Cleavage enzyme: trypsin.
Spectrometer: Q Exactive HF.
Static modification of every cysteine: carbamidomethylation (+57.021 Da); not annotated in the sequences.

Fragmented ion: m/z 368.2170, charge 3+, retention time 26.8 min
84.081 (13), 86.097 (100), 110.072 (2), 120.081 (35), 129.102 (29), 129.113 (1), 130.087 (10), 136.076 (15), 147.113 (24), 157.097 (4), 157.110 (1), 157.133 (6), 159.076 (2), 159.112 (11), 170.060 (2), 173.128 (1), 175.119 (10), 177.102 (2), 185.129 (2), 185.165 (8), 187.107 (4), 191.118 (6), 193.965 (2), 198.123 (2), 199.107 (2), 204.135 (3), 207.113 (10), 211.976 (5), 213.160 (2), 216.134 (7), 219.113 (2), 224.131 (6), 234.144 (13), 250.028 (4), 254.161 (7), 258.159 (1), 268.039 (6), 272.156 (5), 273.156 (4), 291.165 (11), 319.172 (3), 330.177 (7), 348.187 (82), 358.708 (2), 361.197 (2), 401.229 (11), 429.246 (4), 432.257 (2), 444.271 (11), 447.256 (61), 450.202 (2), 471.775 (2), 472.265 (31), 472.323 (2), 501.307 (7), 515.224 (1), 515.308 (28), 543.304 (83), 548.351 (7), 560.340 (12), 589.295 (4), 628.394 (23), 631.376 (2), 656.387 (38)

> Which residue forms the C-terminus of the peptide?
Lysine, i.e. K.

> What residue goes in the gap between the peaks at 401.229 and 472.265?
gap=71.036; residue=alanine (A); residue mass=71.037

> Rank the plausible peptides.
RPFAAIVGGSK
Conf.: confident, 99%

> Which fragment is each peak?
imm(K-NH3) (84.081), imm(L/I) (86.097), imm(F) (120.081), y1-H2O (129.102), a1 (129.113), y1-NH3 (130.087), y1 (147.113), int(VG) (157.097), int(AI-CO) (157.133), int(AI) (185.129), int(IV-CO) (185.165), int(FA-CO) (191.118), int(IV) (213.160), y2-H2O (216.134), int(FA) (219.113), y5(2+) (224.131), y2 (234.144), b2 (254.161), b5(2+) (272.156), y3-H2O (273.156), y3 (291.165), y4-H2O (330.177), y4 (348.187), b3 (401.229), y5-H2O (429.246), a4 (444.271), y5 (447.256), b4 (472.265), a5 (515.308), b5 (543.304), y6 (560.340), a6 (628.394), y7 (631.376), b6 (656.387)

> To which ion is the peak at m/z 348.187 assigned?
mz=348.187; ion=y4; description=the last 4 residues (GGSK), charge 1+